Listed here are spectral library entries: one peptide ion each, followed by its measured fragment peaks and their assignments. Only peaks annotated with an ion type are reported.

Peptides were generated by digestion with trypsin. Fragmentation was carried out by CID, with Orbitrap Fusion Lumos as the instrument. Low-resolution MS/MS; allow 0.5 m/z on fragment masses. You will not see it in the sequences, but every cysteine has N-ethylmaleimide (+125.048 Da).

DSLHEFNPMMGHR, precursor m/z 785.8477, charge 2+
453.0	19 b4;
582.1	17 b5;
628.1	53 y10++;
728.1	100 y6;
776.7	22 precursor-H2O++;
842.0	25 y7;
843.2	21 b7;
940.4	23 b8;
989.2	57 y8;
1118.2	28 y9;
1396.4	13 b12
P(correct): 0.99